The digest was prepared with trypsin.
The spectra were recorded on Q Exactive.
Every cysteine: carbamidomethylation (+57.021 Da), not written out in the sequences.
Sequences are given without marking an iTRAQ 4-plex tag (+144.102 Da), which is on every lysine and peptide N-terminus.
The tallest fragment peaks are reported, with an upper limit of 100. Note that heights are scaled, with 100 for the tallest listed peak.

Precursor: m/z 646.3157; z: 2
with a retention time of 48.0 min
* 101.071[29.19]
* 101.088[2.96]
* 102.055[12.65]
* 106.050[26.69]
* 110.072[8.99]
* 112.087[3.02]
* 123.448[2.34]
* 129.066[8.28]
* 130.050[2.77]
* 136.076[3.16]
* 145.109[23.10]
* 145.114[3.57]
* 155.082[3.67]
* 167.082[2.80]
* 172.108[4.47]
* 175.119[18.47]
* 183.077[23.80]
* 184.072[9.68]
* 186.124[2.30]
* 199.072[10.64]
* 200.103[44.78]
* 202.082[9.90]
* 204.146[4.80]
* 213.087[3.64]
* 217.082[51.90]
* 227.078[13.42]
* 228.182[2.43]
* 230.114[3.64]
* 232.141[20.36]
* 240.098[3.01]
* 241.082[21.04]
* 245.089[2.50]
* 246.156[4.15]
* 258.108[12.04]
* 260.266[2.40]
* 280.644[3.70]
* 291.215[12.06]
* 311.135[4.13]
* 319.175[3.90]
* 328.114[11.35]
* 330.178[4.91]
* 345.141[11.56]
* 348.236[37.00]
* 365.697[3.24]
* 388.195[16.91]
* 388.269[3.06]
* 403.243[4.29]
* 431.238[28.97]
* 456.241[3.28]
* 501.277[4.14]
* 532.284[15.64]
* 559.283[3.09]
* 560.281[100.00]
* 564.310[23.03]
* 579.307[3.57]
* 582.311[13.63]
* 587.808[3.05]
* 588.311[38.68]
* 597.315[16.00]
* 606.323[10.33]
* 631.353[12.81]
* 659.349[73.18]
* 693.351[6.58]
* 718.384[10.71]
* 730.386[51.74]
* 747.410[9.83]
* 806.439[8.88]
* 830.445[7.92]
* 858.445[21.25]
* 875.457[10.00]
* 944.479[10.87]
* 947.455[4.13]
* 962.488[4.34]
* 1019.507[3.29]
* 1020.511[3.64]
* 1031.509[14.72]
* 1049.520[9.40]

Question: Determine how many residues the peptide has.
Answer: A total of 11 residues.

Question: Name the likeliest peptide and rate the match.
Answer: TGQEVAQAQES
Conf.: 99%
Not ruled out: nothing close

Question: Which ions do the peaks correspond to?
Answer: 101.071 (imm. Q), 102.055 (imm. E), 106.050 (y1), 145.109 (tag ion), 217.082 (y2-H2O), 246.156 (b1), 345.141 (y3-H2O), 403.243 (a3), 431.238 (b3), 532.284 (a4), 560.281 (b4), 631.353 (a5), 659.349 (b5), 730.386 (b6), 830.445 (a7), 858.445 (b7)

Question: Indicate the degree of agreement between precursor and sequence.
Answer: Theory gives m/z 646.3160; the error is then -0.4 ppm.

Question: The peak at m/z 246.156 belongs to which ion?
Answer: The peak at m/z 246.156 comes from b1, that is, the first residue (T), charge 1+.

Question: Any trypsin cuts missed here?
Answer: Zero.